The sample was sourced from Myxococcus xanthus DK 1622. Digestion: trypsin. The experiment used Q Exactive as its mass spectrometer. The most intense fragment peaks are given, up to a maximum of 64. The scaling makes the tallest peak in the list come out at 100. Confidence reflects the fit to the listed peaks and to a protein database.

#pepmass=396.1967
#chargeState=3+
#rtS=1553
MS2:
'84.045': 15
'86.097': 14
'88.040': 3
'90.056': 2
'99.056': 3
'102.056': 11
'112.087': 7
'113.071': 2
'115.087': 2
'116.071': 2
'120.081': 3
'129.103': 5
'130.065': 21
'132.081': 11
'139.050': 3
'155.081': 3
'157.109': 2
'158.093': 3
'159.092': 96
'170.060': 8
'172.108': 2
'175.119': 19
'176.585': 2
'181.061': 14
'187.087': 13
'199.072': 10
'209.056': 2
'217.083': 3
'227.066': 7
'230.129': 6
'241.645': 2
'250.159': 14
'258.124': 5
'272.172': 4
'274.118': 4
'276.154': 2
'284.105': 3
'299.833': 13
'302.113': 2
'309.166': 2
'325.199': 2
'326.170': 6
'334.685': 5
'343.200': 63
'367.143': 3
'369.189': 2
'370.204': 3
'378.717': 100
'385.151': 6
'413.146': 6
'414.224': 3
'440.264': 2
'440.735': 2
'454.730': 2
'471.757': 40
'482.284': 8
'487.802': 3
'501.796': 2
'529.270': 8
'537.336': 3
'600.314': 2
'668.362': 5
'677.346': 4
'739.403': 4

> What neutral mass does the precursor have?
It comes to 1185.568 Da, via (m/z − 1.00728) × 3.

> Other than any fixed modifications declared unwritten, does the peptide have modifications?
No, none to report.

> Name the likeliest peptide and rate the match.
EDWAWRPAR (prob. 0.99)

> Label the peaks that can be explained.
[(175.119, "y1 +R"), (172.108, "y3++ +PA"), (250.159, "y4++ +R"), (343.200, "y5++ +W"), (378.717, "y6++ +A"), (471.757, "y7++ +W"), (529.270, "y8++ +D"), (157.109, "y1-H2O"), (158.093, "y1-NH3"), (325.199, "y3-H2O"), (482.284, "y4-NH3"), (241.645, "y4-NH3++"), (668.362, "y5-NH3"), (334.685, "y5-NH3++"), (739.403, "y6-NH3"), (370.204, "y6-NH3++"), (227.066, "b2-H2O"), (413.146, "b3-H2O"), (102.056, "a1"), (217.083, "a2"), (230.129, "internal WA-CO"), (258.124, "internal WA"), (274.118, "internal DW-CO"), (302.113, "internal DW"), (414.224, "internal AWR"), (84.045, "immonium E-H2O"), (88.040, "immonium D"), (112.087, "immonium R-NH3"), (159.092, "immonium W")]